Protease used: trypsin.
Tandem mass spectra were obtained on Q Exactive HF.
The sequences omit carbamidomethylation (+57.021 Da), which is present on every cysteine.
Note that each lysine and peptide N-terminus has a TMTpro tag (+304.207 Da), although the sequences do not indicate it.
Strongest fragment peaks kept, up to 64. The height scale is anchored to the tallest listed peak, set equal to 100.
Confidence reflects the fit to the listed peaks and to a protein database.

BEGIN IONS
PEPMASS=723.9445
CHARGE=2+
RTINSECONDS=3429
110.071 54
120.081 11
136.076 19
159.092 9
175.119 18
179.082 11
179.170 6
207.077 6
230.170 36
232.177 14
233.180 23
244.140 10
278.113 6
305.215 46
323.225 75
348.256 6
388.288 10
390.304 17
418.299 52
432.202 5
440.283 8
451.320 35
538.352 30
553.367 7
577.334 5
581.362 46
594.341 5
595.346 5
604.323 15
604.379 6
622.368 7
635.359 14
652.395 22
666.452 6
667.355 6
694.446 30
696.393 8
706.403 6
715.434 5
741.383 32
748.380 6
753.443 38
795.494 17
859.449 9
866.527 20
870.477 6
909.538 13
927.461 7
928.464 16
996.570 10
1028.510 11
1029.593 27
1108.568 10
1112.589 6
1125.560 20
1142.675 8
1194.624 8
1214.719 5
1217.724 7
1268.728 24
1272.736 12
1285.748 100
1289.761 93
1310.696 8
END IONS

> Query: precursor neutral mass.
1445.874 Da, where the mass equals 2 times (m/z − 1.00728).

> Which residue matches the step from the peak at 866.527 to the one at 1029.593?
The gap is 163.066, which matches tyrosine (Y), residue mass 163.063.

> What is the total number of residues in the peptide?
Number of residues: 7.

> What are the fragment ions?
136.076	immonium Y
305.215	whole tag
390.304	a1
418.299	b1
451.320	y1
538.352	y2
553.367	a2
581.362	b2
652.395	y3
666.452	a3
694.446	b3
715.434	p-NH3++
753.443	y4
795.494	b4
866.527	y5
909.538	b5
996.570	b6
1029.593	y6

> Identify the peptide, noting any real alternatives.
LYLTNSK (near certain, 99%)